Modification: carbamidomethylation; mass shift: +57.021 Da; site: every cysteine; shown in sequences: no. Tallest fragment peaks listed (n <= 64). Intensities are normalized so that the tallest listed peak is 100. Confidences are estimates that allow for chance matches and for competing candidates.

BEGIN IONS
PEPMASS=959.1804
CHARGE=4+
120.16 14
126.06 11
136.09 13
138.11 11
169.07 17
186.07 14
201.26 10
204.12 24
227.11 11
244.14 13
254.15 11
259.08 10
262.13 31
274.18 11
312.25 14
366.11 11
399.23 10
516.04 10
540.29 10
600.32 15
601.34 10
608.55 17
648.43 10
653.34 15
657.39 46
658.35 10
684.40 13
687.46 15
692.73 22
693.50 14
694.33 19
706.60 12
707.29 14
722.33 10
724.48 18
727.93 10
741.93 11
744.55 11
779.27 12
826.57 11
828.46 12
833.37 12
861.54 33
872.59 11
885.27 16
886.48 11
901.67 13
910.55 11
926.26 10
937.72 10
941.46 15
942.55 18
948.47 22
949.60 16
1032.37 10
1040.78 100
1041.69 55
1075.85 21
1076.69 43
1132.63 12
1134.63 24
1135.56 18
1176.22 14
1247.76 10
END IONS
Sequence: ADS(ph)PHVSGS(ph)EADVASLAPVDSSFSLLSVSHALYDSR (very low, 35%); or ADS(ph)PHVS(ph)GSEADVASLAPVDSSFSLLSVSHALYDSR (very low, 25%); or ADSPHVS(ph)GS(ph)EADVASLAPVDSSFSLLSVSHALYDSR (very low, 20%); or ADSPHVSGS(ph)EADVAS(ph)LAPVDSSFSLLSVSHALYDSR (very low, 10%); or other (very low, 10%)
Protein's organism: Homo sapiens
Measured neutral mass: 3832.692 Da
Fragment ions for the leading candidate:
262.13 y_2+
540.29 y_4+
653.34 y_5+
724.48 y_6+
861.54 y_7+
948.47 y_8+
1134.63 y_10+
1247.76 y_11+
885.27 y_16++
942.55 y_17++
1040.78 y_19++
694.33 y_19+++
1132.63 y_21++
1176.22 y_22++
687.46 b_6+
657.39 b_12++
244.14 y_2-H2O+
169.07 b_2-H2O+
608.55 b_12-H3PO4++
120.16 imm. F
136.09 imm. Y
949.60 y_8+ 13C
1135.56 y_10+ 13C

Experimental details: This one is from Homo sapiens. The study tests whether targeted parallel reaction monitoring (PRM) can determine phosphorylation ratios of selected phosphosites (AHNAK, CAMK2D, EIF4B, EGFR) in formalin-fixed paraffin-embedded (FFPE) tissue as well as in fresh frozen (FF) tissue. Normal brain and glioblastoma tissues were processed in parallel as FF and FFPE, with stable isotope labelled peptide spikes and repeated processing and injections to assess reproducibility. Sample conditions: material: fresh frozen brain tissue; clinical group: normal brain. MS instrument: Orbitrap Fusion Lumos. Fragment m/z values are accurate only to about 0.5.